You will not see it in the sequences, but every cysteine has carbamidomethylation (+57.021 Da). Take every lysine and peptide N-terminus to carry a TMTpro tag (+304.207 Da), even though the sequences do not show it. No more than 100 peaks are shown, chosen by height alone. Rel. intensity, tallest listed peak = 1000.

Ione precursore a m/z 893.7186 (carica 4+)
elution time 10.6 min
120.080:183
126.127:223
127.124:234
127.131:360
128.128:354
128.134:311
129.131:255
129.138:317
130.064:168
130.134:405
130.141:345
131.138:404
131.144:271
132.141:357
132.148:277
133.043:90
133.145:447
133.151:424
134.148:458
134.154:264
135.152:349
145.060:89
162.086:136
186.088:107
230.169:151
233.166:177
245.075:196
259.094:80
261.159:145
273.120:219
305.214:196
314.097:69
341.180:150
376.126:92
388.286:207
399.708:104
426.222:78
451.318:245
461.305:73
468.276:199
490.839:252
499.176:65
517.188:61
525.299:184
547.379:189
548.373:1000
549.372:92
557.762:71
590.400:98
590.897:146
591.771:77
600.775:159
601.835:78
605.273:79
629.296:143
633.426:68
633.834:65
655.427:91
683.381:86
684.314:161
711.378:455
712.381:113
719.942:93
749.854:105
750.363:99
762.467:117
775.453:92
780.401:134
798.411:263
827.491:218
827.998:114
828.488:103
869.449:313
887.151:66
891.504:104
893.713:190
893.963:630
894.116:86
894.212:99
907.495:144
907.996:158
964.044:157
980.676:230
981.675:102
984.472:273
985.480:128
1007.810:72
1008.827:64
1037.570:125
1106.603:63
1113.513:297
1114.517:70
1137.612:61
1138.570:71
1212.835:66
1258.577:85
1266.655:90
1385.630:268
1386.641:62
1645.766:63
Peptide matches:
- YGWSADESGQIFICSQEESIKPK (confidence 99%)
Calculated mass: 3570.8486 Da
Mass error: -0.9 ppm
Matched intensity: 82%
Backbone bonds with an ion: 19 of 22
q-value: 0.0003
From protein: Eukaryotic translation initiation factor 3 subunit K (EIF3K, Q9UBQ5)
Protein's organism: Homo sapiens
Precursor neutral mass: 3570.845 Da
Identified fragments: 120.080 imm F, 126.127 reporter, 127.124 reporter, 127.131 reporter, 128.128 reporter, 128.134 reporter, 129.131 reporter, 129.138 reporter, 130.134 reporter, 130.141 reporter, 131.138 reporter, 131.144 reporter, 132.141 reporter, 132.148 reporter, 133.043 imm C(cam), 133.145 reporter, 133.151 reporter, 134.148 reporter, 134.154 reporter, 135.152 reporter, 145.060 internal SG, 186.088 internal GQ, 233.166 internal IF-CO, 245.075 internal DE, 259.094 internal EE, 261.159 internal IF, 273.120 internal SGQ, 305.214 tag ion, 376.126 internal CSQ, 451.318 y1, 468.276 b1, 490.839 y3++, 525.299 b2, 547.379 y4++, 548.373 y2, 549.372 y2 13C, 590.897 y5++, 633.426 internal SIK, 655.427 y6++, 683.381 a3, 711.378 b3, 712.381 b3 13C, 719.942 y7++, 762.467 internal ESIK, 775.453 y8-NH3++, 780.401 b4-H2O, 798.411 b4, 827.491 y9++, 827.998 y9++ 13C, 869.449 b5, 893.713 parent++++, 893.963 parent++++ 13C, 894.212 parent++++ 13C2, 907.495 y10++, 907.996 y10++ 13C, 964.044 y11++, 980.676 y3, 981.675 y3 13C, 984.472 b6, 985.480 b6 13C, 1037.570 y12++, 1113.513 b7, 1114.517 b7 13C, 1385.630 b10, 1386.641 b10 13C, 1645.766 b12

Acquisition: Sample source (organism): Homo sapiens. Sample conditions: run type: fraction series; material: spinal cord tissue; extract: high-pH reversed-phase peptide fraction; fraction: 87. Digest: trypsin. Setup: Orbitrap Astral, HCD.